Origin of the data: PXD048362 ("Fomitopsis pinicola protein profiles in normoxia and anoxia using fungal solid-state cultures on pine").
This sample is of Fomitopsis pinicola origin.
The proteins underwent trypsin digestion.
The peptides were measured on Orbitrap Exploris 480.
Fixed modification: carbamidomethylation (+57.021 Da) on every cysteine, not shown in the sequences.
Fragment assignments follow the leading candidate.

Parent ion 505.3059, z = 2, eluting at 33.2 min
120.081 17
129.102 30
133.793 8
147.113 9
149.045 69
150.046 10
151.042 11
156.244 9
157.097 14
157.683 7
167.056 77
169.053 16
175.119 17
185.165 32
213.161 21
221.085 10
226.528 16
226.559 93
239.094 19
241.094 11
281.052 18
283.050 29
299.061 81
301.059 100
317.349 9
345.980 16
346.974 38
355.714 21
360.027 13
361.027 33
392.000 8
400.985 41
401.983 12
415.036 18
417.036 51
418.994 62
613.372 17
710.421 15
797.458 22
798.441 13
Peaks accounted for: 129.102 = y1-H2O; 147.113 = y1; 185.165 = a2; 213.161 = b2; 355.714 = y7²⁺; 613.372 = y6; 710.421 = y7; 797.458 = y8
Top candidate: LVSPPGIQAK
Assignment confidence: 90%
Alternatives: none close
Neutral mass: 1008.597 Da; Order not fixed by the main ion series: L1-V2, P5-A9